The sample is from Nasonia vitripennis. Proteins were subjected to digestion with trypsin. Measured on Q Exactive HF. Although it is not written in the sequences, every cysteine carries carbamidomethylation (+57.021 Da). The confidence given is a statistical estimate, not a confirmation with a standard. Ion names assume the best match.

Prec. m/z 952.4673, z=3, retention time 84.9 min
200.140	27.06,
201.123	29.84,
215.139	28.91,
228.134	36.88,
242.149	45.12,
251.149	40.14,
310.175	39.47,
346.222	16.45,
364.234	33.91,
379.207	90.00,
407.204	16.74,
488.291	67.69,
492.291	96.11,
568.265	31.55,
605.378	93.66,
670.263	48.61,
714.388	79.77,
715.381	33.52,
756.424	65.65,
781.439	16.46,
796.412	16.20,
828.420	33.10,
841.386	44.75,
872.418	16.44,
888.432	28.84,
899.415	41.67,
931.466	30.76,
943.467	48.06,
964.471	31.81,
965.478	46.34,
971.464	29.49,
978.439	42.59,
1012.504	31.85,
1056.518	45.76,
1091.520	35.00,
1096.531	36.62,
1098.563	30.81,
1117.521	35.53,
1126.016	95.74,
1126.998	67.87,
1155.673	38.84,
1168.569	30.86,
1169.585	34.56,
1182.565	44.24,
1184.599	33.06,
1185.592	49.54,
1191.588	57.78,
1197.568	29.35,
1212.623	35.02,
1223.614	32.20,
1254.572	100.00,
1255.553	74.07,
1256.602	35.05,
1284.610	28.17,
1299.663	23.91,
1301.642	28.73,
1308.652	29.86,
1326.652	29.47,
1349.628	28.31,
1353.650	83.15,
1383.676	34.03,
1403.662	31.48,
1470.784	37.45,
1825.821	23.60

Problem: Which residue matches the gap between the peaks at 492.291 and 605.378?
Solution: The separation is 113.087, consistent with leucine or isoleucine (L/I) at residue mass 113.084.

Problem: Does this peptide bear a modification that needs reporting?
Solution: None to report.

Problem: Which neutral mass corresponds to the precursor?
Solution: A neutral mass of 2854.380 Da follows from (m/z − 1.00728) × 3.

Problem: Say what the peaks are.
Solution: 242.149 [b2], 310.175 [y2], 364.234 [HLI internal], 379.207 [b3], 492.291 [b4], 568.265 [y4], 605.378 [b5], 828.420 [y6], 965.478 [y7], 1096.531 [y8], 1117.521 [y19-NH3 2+], 1126.016 [y19 2+], 1182.565 [y20 2+], 1197.568 [y9], 1254.572 [y10], 1256.602 [b11-H2O], 1353.650 [y11], 1403.662 [b12], 1825.821 [y15]

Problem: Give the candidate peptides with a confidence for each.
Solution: {"IQHLIPDNVEDEVVGTMHFIEEYK": "99%"}

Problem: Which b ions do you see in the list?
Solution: b2, b3, b4, b5 and b12.

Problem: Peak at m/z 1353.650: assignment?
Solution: The ion y11 gives the peak at m/z 1353.650; it corresponds to the last 11 residues (VGTMHFIEEYK), charge 1+.

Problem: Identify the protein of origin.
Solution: UBX domain-containing protein (100116516, A0A7M7G387), residues 337 to 360.

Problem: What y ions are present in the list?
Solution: y2, y4, y6, y7, y8, y9, y10, y11, y15, y19 and y20.